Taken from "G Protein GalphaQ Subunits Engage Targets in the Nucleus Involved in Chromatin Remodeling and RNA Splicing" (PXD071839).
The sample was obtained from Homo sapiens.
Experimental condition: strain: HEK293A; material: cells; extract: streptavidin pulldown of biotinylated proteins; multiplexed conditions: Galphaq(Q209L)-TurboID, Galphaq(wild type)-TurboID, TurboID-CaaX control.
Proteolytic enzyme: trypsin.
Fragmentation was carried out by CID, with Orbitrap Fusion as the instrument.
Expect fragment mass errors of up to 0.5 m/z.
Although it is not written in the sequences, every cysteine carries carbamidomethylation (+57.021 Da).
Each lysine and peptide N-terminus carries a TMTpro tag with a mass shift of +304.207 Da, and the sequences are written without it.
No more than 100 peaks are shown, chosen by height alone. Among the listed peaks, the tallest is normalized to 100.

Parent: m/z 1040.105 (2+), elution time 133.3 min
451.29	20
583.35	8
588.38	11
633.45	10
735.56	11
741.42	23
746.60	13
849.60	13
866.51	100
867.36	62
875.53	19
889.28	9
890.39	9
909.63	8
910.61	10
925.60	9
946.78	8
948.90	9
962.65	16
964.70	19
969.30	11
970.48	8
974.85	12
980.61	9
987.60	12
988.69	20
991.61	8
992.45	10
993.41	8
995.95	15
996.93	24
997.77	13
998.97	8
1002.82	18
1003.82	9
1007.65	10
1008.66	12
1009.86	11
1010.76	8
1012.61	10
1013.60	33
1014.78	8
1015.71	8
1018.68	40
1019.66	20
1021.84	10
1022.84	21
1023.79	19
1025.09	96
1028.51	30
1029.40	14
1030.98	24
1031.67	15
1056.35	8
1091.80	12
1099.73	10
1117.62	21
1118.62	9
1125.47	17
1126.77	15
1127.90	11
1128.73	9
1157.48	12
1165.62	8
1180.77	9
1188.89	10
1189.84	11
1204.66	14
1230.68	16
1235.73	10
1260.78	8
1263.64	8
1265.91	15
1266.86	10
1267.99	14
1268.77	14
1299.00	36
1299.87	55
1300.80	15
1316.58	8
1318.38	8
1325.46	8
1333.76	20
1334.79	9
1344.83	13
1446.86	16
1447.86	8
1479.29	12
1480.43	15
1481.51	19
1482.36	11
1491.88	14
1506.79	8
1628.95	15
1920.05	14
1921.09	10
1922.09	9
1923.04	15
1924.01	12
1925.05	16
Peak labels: [(451.29, "y1"), (588.38, "y2"), (735.56, "y3"), (849.60, "y4"), (962.65, "y5"), (1204.66, "y7"), (1333.76, "y8"), (1446.86, "y9"), (633.45, "b3"), (746.60, "b4"), (875.53, "b5"), (988.69, "b6"), (1117.62, "b7"), (1230.68, "b8"), (1344.83, "b9"), (1491.88, "b10"), (1628.95, "b11"), (1316.58, "y8-NH3"), (1030.98, "precursor-H2O²⁺"), (1118.62, "b7 M+1"), (1334.79, "y8 M+1"), (1447.86, "y9 M+1")]
Peptide candidates:
1. SQILELELNFHK - firm, 99%
Theoretical neutral mass: 2078.2021 Da; Cleavages seen: 9 of 11; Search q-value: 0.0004; Protein: Golgin subfamily B member 1 (GOLGB1, Q14789); Residues: 691-702; Organism: Homo sapiens